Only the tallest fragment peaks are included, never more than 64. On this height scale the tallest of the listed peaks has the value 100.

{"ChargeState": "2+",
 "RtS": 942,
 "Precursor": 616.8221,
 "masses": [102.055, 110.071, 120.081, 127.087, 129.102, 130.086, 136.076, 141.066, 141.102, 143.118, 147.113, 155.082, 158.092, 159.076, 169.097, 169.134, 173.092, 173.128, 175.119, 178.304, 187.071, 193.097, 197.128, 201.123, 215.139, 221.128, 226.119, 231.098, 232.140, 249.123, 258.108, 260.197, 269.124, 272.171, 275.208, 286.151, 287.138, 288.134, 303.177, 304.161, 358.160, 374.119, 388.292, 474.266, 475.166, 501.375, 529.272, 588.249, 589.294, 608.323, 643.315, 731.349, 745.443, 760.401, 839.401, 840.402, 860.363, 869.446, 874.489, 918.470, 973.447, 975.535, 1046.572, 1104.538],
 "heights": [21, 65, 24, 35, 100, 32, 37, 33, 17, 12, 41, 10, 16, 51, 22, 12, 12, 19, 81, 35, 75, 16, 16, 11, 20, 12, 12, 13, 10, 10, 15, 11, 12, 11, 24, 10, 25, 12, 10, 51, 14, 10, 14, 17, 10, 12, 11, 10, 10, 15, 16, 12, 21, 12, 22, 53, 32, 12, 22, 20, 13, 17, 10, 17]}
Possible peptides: not identified
Measured neutral mass: 1231.630 Da

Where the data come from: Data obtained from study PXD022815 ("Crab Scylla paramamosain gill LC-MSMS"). Organism: Scylla paramamosain. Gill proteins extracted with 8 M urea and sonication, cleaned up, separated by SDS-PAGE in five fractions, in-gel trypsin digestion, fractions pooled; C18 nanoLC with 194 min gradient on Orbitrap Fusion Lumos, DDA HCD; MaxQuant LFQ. Cleaved with trypsin. Measured on Orbitrap Fusion Lumos (HCD).